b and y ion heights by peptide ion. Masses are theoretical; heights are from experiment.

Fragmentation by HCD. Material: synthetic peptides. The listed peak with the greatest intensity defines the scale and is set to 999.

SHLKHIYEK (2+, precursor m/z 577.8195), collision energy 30
(147.113 240) [y1],
(225.098 999) [b2],
(276.155 150) [y2],
(338.182 400) [b3],
(439.219 230) [y3],
(465.774 10) [y7^2],
(466.277 100) [b4],
(504.767 180) [b8^2],
(534.303 200) [y8^2],
(552.303 150) [y4],
(603.336 30) [b5],
(689.362 270) [y5],
(716.420 190) [b6],
(817.457 300) [y6],
(879.484 150) [b7],
(930.541 480) [y7],
(1008.526 150) [b8]

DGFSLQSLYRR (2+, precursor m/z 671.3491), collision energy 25
(175.119 60) [y1],
(320.124 10) [b3],
(407.156 20) [b4],
(511.791 10) [y8^2],
(613.836 999) [y10^2],
(1167.579 20) [b10]

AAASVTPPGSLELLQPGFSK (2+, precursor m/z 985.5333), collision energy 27
(143.081 20) [b2],
(214.119 40) [b3],
(234.145 30) [y2],
(301.151 40) [b4],
(400.219 40) [b5],
(438.235 40) [y4],
(501.267 140) [b6],
(535.287 260) [y5],
(598.320 10) [b7],
(663.346 50) [y6],
(686.877 30) [y13^2],
(735.404 999) [y14^2],
(752.394 20) [b9],
(776.430 10) [y7],
(785.927 130) [y15^2],
(839.426 10) [b10],
(889.514 30) [y8],
(1018.557 30) [y9],
(1131.641 20) [y10],
(1194.636 30) [b13],
(1218.673 20) [y11],
(1275.694 40) [y12],
(1372.747 110) [y13],
(1435.779 30) [b15],
(1469.800 779) [y14],
(1570.848 190) [y15],
(1669.916 10) [y16],
(1756.948 10) [y17]

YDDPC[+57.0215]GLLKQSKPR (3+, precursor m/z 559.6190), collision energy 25
(272.172 30) [y2],
(279.098 250) [b2],
(372.230 30) [y6^2],
(394.124 200) [b3],
(428.772 20) [y7^2],
(487.299 30) [y4],
(513.825 50) [y9^2],
(593.840 80) [y10^2],
(615.357 40) [y5],
(642.366 999) [y11^2],
(699.880 609) [y12^2],
(743.452 20) [y6],
(757.393 430) [y13^2],
(856.536 10) [y7]

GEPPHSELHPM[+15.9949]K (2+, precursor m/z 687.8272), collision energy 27
(391.201 90) [y3],
(497.742 60) [y8^2],
(546.269 40) [y9^2],
(594.795 999) [y10^2],
(857.419 20) [y7],
(984.453 50) [b9],
(994.477 20) [y8],
(1091.530 50) [y9],
(1188.583 20) [y10]